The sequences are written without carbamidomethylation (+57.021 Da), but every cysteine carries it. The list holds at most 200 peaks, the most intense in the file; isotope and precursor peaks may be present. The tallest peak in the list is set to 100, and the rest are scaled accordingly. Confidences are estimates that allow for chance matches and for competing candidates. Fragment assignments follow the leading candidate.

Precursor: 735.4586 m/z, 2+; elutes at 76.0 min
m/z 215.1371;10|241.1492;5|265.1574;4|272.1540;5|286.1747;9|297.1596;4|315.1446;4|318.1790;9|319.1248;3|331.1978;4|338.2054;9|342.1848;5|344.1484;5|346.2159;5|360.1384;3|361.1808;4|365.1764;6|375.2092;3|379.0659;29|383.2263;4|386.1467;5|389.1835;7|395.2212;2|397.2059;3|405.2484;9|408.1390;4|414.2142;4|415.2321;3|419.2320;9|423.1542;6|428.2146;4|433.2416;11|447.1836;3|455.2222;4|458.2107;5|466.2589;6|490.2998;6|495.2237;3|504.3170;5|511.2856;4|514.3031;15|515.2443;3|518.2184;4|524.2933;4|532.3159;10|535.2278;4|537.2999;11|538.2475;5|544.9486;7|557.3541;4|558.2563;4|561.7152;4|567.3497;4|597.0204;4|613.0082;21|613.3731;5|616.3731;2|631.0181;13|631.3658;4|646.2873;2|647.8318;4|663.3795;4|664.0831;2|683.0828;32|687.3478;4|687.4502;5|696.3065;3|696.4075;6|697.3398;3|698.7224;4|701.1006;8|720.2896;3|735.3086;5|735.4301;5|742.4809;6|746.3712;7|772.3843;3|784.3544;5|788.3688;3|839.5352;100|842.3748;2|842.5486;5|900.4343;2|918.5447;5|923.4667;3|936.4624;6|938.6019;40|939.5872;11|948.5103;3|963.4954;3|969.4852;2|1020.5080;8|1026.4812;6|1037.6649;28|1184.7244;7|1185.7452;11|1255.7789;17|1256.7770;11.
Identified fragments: 742.4809 [y(6)]; 839.5352 [y(7)]; 938.6019 [y(8)]; 1037.6649 [y(9)]; 1184.7244 [y(10)]; 1255.7789 [y(11)]; 215.1371 [b(2)]; 286.1747 [b(3)]; 433.2416 [b(4)]; 532.3159 [b(5)]; 415.2321 [b(4)-H2O]; 514.3031 [b(5)-H2O]; 613.3731 [b(6)-H2O]; 405.2484 [a(4)]; 504.3170 [a(5)]; 318.1790 [int. AFV]; 1256.7770 [y(11) isotope]
Candidates, best first:
  TLAFVVPLVEILR, almost certain, 99%
Chemical formula: C71H120N16O17
Backbone bonds with an ion: 6 of 12
Observed mass: 1468.903 Da

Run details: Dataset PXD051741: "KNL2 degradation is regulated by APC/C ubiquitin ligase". organism=Arabidopsis thaliana. Sample details: extract: IgG bead affinity purification, in-gel tryptic digest. Enzyme: trypsin. Measured on maXis.